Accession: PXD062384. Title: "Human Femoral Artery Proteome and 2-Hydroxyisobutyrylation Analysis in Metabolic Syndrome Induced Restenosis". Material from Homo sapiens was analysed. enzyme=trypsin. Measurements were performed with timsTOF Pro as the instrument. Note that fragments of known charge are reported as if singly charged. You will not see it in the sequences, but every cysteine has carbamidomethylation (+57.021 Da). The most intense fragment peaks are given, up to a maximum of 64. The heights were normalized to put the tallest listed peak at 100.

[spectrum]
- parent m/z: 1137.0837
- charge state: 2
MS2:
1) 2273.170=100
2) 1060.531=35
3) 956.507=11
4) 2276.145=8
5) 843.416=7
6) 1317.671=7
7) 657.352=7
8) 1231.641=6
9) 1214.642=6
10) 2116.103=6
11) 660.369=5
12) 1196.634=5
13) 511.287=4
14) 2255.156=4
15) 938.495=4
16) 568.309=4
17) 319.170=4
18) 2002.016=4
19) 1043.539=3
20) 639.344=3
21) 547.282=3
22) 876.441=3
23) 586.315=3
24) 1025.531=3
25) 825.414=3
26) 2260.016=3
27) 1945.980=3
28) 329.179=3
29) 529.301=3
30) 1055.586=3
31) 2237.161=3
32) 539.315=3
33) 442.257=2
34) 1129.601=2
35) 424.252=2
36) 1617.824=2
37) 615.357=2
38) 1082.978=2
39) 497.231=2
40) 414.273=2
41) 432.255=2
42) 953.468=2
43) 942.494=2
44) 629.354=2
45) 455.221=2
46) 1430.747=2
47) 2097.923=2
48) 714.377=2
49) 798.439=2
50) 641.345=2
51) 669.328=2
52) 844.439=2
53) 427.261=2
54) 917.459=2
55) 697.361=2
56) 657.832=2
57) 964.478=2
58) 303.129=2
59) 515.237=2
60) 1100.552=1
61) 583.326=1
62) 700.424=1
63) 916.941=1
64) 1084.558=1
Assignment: GTIGISGAGEISGLPSSELDISGR (confidence 99%)
PTMs: none; Formula: C95H161N27O37; Theoretical neutral mass: 2272.1547 Da; Explained intensity: 73%; Order not fixed by the main ion series: G1-I3, P15-S16, S17-E18, S22-R24
Annotation: y3 319.170, b4 329.179, a5 414.273, b5-H2O 424.252, y4 432.255, b5 442.257, b6-H2O 511.287, b6 529.301, y5 547.282, b7-H2O 568.309, b7 586.315, b8-H2O 639.344, b8 657.352, y6 660.369, b9 714.377, b10-H2O 825.414, b10 843.416, y17^2+ 844.439, y8 876.441, b11-H2O 938.495, b11 956.507, y20-NH3^2+ 964.478, b12-H2O 1025.531, b12 1043.539, y10 1060.531, b13 1100.552, y13 1317.671, y14 1430.747, y21 2002.016, prec 2273.170